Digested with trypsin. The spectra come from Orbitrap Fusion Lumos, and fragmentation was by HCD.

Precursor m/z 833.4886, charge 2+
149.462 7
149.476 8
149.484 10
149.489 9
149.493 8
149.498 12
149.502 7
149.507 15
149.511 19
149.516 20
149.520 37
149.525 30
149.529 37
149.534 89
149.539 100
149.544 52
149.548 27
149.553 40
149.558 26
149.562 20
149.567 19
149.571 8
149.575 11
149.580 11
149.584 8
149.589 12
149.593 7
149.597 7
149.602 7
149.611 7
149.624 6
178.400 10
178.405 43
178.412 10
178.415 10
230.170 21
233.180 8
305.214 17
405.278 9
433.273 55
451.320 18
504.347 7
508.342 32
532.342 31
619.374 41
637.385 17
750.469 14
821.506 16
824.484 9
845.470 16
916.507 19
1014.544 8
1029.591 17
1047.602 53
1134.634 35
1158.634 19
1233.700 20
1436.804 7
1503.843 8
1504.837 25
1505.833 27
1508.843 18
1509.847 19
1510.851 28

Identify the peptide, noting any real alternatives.
[TMTpro]-QVSPEALEGK[TMTpro] [0.99]

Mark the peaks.
305.214 -> intact tag | 405.278 -> a(1)+ | 433.273 -> b(1)+ | 451.320 -> y(1)+ | 504.347 -> a(2)+ | 508.342 -> y(2)+ | 532.342 -> b(2)+ | 619.374 -> b(3)+ | 637.385 -> y(3)+ | 750.469 -> y(4)+ | 821.506 -> y(5)+ | 824.484 -> parent-H2O++ | 845.470 -> b(5)+ | 916.507 -> b(6)+ | 1029.591 -> b(7)+ | 1047.602 -> y(7)+ | 1134.634 -> y(8)+ | 1158.634 -> b(8)+ | 1233.700 -> y(9)+

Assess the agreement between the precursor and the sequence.
Expected m/z 833.4870; deviation +1.9 ppm.

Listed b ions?
b1, b2, b3, b5, b6, b7 and b8.

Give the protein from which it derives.
DNA excision repair protein ERCC-5 (ERCC5, P28715), residues 16 to 25.